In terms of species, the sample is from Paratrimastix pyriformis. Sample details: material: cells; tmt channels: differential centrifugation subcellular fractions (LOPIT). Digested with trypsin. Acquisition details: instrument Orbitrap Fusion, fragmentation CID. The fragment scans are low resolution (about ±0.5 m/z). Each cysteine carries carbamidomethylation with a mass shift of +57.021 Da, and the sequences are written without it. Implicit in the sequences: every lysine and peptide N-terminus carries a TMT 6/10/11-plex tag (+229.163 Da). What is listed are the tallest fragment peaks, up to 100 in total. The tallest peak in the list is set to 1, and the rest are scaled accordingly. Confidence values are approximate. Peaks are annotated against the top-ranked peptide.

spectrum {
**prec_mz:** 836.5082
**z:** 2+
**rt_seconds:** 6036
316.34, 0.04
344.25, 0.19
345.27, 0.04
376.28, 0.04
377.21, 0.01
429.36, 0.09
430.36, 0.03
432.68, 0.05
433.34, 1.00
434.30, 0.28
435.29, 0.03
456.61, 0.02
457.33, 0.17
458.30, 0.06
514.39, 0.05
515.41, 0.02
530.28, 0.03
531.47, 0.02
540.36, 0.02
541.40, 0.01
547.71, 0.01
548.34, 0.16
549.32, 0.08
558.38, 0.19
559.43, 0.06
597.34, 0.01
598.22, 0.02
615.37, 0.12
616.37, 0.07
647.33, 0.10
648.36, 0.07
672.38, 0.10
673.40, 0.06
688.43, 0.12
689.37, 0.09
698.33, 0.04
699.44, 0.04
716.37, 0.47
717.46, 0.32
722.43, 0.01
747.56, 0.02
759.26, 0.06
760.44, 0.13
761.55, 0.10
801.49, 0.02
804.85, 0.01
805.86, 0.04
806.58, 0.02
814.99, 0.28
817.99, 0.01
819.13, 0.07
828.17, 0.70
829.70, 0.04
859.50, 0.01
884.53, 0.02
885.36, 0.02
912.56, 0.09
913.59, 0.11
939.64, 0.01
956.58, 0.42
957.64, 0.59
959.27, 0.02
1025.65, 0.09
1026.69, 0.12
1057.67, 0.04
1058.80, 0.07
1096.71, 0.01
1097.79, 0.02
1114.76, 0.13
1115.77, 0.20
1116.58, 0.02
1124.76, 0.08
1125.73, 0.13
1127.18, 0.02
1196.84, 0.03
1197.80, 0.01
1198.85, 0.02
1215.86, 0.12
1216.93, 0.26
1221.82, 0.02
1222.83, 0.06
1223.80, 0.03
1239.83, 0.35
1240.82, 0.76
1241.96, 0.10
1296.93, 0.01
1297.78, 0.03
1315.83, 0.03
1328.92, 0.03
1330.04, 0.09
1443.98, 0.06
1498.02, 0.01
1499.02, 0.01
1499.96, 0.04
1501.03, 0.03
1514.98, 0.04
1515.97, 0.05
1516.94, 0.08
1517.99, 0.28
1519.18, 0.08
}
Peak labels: 376.28 -> y1, 433.34 -> y2, 548.34 -> y3, 647.33 -> y4, 760.44 -> y5, 956.58 -> y7, 1057.67 -> y8, 1114.76 -> y9, 1215.86 -> y10, 1328.92 -> y11, 344.25 -> b1, 457.33 -> b2, 558.38 -> b3, 615.37 -> b4, 716.37 -> b5, 912.56 -> b7, 1025.65 -> b8, 1124.76 -> b9, 1239.83 -> b10, 698.33 -> b5-H2O, 699.44 -> b5-NH3, 1222.83 -> b10-NH3, 316.34 -> a1, 429.36 -> a2, 688.43 -> a5, 377.21 -> y1 13C, 434.30 -> y2 13C, 458.30 -> b2 13C, 559.43 -> b3 13C, 616.37 -> b4 13C, 1223.80 -> b10-NH3 13C
Potential peptides:
#1 NLTGTPVLVDGK | 0.99
PTMs: only the fixed ones
Calculated monoisotopic mass: 1670.9973 Da
Precursor error: +2.7 ppm
Explained intensity: 45%
Backbone bonds with an ion: 10 of 11
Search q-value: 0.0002
Protein's organism: Paratrimastix pyriformis
Precursor neutral mass: 1671.002 Da
Stretches of unproven order: P6-V7